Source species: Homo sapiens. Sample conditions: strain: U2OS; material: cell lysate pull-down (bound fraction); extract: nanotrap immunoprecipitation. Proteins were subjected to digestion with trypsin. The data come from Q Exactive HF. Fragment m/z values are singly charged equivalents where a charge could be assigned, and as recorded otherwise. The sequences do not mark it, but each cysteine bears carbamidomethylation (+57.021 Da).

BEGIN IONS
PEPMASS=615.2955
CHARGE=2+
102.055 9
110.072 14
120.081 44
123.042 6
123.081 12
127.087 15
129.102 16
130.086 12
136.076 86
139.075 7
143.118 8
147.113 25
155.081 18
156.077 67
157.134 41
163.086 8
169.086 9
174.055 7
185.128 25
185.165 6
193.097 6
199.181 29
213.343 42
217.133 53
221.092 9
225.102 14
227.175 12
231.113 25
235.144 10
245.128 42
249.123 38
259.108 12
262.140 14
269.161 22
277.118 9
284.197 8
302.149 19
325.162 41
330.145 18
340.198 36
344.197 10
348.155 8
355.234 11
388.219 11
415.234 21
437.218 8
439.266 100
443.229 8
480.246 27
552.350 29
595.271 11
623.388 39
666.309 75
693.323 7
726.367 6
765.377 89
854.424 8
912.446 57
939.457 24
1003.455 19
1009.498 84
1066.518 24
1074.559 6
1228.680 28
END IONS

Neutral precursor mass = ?
1228.576 Da. Working: subtract the proton mass 1.00728 from the m/z, then multiply by 2.

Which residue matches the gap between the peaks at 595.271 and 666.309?
With a residue mass of 71.037, alanine (A) matches the gap of 71.038.

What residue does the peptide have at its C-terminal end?
Residue: lysine (K).

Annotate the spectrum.
147.113 y1+ +K
262.140 y2+ +D
480.246 y4+ +FA
595.271 y5+ +D
666.309 y6+ +A
765.377 y7+ +V
912.446 y8+ +F
1009.498 y9+ +P
1066.518 y10+ +G
221.092 b2+ +YG
129.102 y1-H2O+
130.086 y1-NH3+
193.097 a2+
302.149 int. GPF
344.197 int. PFV
415.234 int. PFVA
120.081 F immonium
136.076 Y immonium

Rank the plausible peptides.
YGPFVADFADK [very high]

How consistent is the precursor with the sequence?
The calculated value is m/z 615.2955, and the resulting error is 0.0 ppm.

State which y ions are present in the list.
y1, y2, y4, y5, y6, y7, y8, y9 and y10.

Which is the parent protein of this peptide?
ATP synthase peripheral stalk subunit b, mitochondrial (ATP5PB, P24539), residues 116 to 126.

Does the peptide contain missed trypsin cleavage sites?
Missed sites: 0.